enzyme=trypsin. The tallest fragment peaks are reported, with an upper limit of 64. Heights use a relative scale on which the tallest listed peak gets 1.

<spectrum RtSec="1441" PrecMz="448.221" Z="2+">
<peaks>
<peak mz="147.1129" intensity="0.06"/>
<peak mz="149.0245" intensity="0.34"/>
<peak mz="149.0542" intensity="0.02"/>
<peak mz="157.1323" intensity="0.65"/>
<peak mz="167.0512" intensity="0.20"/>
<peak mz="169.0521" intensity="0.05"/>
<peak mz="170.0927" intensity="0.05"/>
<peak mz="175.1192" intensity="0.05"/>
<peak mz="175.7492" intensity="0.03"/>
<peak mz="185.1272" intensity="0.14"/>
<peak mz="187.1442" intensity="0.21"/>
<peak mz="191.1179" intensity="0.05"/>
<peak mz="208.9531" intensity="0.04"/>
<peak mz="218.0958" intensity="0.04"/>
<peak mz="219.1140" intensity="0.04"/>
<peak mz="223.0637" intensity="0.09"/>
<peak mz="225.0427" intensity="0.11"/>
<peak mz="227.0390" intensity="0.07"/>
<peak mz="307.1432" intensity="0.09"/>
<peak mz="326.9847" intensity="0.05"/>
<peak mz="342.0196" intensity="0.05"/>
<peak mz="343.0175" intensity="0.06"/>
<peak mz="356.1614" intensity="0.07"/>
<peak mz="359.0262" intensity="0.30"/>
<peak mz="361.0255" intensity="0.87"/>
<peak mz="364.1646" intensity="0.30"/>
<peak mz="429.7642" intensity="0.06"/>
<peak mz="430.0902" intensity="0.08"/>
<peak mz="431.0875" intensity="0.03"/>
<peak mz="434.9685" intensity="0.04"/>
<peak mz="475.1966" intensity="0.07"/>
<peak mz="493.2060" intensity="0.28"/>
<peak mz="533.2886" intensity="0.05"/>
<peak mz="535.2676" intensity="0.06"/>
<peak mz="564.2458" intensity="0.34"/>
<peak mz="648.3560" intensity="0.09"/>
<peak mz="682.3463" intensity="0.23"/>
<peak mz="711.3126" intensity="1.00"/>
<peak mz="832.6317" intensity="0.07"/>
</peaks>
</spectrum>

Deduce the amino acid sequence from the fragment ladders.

For the precursor at m/z 448.221 in charge state 2+, the neutral mass is 894.427 Da.

Starting from water plus a proton (19.018), the y series reads from the C-terminus:
y1 147.1129: +128.0951 = K
y2 307.1432: +160.0303 = C(+57.02)
y3 364.1646: +57.0214 = G
y4 493.2060: +129.0414 = E
y5 564.2458: +71.0398 = A
y6 711.3126: +147.0668 = F
Taking the last y ion from MH+ leaves 184.12 = a gap, perhaps A + L/I

These singly charged ions give only part of the sequence: [184.12]FAEGC[Carbamidomethyl]K.

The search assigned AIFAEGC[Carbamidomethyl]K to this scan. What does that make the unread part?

184.12: AI, 184.121 by calculation
Whole peptide: calculated 894.427 Da, measured 894.427.

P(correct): 99%
Explained peaks:
147.1129  y1
307.1432  y2
364.1646  y3
493.2060  y4
564.2458  y5
711.3126  y6
356.1614  y6²⁺
185.1272  b2
475.1966  y4-H2O
157.1323  a2
191.1179  FA-CO internal
219.1140  FA internal